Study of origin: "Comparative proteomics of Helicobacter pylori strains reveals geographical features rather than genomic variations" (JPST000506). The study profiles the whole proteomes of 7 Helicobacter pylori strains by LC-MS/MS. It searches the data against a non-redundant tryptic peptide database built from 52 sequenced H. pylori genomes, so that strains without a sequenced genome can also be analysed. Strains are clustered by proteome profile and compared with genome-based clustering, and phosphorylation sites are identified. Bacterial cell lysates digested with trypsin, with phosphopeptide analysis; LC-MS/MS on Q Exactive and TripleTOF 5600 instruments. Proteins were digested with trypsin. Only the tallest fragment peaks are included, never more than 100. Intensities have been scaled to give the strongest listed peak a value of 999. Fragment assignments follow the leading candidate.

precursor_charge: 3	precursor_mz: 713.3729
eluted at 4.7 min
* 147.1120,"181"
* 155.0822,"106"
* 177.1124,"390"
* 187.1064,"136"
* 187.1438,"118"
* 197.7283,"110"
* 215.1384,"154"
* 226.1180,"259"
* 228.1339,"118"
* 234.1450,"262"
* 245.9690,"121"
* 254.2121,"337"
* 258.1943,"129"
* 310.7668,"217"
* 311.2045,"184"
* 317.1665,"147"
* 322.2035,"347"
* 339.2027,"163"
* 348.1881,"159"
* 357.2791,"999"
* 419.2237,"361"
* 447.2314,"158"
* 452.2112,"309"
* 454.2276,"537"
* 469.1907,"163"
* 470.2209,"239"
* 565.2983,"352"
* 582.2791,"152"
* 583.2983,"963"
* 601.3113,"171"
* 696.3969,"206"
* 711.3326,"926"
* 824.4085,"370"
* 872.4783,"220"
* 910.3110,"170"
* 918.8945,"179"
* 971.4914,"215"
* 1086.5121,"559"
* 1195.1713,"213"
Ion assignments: {"y1": 147.1120, "int. PG": 155.0822, "int. LT-CO": 187.1438, "int. LT": 215.1384, "int. PGA": 226.1180, "y2": 234.1450, "int. IPGA": 339.2027, "y3": 348.1881, "y4": 419.2237, "int. PGALD": 454.2276, "b5-H2O": 470.2209, "y5": 582.2791, "b6-H2O": 583.2983, "b6": 601.3113, "b7-H2O": 696.3969, "y6": 711.3326, "y7": 824.4085, "y8": 971.4914, "y9": 1086.5121}
Possible sequences:
1) EGSLTLIPGALDFLEYANSK (prob. 99%)
PTMs: none
Formula: C97H152N22O32
Monoisotopic mass: 2137.0943 Da
Error: +1.2 ppm
Explained intensity: 55%
Cleavages seen: 10 of 19